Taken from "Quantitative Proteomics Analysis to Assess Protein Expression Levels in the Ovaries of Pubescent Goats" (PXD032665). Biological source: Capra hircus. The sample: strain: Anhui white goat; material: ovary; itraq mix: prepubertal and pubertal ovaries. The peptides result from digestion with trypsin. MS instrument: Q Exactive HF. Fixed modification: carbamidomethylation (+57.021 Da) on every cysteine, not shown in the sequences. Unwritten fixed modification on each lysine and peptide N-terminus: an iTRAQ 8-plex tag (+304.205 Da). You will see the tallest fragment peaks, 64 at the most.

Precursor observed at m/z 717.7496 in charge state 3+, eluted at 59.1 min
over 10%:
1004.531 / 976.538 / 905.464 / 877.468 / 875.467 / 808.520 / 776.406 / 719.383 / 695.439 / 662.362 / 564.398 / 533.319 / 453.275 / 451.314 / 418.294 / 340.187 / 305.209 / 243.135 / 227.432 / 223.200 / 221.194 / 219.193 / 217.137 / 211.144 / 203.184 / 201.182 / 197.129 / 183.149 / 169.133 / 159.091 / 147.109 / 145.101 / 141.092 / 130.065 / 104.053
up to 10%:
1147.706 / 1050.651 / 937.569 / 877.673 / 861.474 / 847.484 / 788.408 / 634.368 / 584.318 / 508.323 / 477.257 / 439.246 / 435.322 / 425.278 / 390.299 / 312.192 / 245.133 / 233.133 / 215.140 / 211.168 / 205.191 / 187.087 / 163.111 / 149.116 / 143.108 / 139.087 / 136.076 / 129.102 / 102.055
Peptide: LDEGWVPLEIMIK
How sure: high, 99%
Chemical formula: C86[13C]14H163N21[15N]2O26S; Bonds covered: 12 of 12; Precursor neutral mass: 2150.227 Da; Order not shown by the fragments: none
Labelled peaks:
102.055: immonium E
104.053: immonium M
159.091: immonium W
169.133: VP-CO internal
183.149: PL-CO internal
197.129: VP internal
211.144: PL internal
305.209: tag ion
340.187: PLE internal
390.299: a1
418.294: b1
451.314: y1
533.319: b2
564.398: y2
634.368: a3
662.362: b3
695.439: y3
719.383: b4
808.520: y4
877.468: a5
905.464: b5
937.569: y5
976.538: a6
1004.531: b6
1050.651: y6
1147.706: y7